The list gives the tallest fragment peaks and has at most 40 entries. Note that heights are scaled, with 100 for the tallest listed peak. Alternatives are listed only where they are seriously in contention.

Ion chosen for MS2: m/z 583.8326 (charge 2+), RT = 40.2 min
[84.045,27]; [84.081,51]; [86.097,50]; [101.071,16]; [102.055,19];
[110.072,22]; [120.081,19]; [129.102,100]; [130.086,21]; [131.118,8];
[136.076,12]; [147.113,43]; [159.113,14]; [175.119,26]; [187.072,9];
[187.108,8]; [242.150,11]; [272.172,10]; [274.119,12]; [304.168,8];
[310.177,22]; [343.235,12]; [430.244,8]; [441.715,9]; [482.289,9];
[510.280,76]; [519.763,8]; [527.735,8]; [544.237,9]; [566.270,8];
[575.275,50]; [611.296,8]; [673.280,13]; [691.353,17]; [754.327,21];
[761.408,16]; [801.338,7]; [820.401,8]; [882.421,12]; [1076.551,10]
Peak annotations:
y1 +K: 147.11
y1-H2O: 129.10
y1-NH3: 130.09
immonium E-H2O: 84.05
immonium K-NH3: 84.08
immonium E: 102.06
immonium F: 120.08
immonium Y: 136.08
Call: KGEYVFPAKK [weak]

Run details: Source organism: Homo sapiens. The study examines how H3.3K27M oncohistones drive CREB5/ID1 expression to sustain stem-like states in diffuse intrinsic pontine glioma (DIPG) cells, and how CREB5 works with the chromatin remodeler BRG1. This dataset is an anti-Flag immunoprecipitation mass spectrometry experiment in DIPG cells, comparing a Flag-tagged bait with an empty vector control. Peptides were generated by digestion with trypsin. The instrument was Q Exactive HF, and the fragmentation method was HCD.